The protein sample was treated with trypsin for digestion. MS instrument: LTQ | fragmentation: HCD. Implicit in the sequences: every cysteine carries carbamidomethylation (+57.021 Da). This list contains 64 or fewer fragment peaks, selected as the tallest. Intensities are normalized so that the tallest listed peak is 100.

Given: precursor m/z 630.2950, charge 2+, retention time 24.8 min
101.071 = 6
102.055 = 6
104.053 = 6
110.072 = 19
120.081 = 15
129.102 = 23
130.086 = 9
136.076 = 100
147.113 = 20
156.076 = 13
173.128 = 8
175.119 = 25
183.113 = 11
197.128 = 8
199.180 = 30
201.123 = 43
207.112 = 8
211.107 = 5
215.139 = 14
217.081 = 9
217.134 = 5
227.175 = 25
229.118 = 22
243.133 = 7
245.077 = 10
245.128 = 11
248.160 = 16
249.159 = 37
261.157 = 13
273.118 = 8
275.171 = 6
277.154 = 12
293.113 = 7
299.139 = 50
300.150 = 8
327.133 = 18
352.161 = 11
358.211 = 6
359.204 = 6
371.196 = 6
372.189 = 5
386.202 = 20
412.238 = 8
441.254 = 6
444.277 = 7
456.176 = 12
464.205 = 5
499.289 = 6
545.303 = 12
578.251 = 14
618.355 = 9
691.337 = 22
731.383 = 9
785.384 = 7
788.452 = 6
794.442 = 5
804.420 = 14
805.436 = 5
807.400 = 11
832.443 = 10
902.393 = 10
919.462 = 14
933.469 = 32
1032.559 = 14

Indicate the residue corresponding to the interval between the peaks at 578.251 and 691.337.
The match is leucine or isoleucine (L/I): gap 113.086, residue mass 113.084.

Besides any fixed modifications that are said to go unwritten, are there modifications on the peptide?
Negative.

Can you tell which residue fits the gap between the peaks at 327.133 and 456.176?
The spacing comes out at 129.043. That corresponds to glutamate (E), residue mass 129.043.

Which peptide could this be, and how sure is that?
YYEILNSSDR 0.90

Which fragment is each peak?
136.076 → imm Y
299.139 → a2
933.469 → y8
175.119 → y1
691.337 → y6
327.133 → b2
578.251 → y5
804.420 → y7
456.176 → b3
273.118 → y2-17
102.055 → imm E
464.205 → y4

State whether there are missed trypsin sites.
There are none.

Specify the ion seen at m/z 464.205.
The ion y4 accounts for m/z 464.205: the last 4 residues (SSDR), charge 1+.

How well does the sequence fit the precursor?
The calculated value is m/z 630.2988, and the resulting error is -6.0 ppm.

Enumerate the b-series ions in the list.
b2 and b3.